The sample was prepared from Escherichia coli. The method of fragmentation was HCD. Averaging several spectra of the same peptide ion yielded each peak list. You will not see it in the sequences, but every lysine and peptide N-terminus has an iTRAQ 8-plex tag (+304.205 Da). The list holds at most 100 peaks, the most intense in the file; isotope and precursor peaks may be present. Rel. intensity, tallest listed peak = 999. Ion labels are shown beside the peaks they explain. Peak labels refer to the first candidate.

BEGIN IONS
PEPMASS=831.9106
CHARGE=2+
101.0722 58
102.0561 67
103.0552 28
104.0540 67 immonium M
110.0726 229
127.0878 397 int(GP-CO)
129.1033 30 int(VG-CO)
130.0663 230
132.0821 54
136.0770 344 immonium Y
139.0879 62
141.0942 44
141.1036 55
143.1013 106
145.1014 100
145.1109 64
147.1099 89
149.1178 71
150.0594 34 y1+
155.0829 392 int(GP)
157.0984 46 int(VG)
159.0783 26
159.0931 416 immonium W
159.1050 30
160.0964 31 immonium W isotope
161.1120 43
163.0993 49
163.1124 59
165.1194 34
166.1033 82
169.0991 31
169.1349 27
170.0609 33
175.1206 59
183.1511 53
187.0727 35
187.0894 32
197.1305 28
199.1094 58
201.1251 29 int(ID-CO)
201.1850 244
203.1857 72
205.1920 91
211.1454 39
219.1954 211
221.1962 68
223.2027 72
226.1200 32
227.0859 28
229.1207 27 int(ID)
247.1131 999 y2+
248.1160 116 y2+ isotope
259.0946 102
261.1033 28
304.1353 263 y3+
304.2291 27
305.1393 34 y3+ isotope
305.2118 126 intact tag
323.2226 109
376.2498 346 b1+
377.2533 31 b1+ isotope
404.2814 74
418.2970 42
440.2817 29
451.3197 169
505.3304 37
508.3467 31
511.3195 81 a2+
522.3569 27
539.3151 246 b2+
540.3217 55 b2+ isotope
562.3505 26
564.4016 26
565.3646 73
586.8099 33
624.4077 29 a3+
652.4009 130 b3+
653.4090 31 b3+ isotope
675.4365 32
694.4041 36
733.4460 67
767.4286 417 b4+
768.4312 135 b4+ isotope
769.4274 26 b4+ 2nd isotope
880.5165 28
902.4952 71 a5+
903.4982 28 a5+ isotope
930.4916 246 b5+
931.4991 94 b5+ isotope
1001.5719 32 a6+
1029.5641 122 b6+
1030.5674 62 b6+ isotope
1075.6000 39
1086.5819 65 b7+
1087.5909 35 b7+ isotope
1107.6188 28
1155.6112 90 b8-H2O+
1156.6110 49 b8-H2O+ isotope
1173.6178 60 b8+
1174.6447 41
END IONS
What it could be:
1. AYIDYVGSWGPM: 99%
Modified residues: only the fixed ones
Share of listed intensity explained: 60%
Protein's organism: Escherichia coli
Order not fixed by the main ion series: none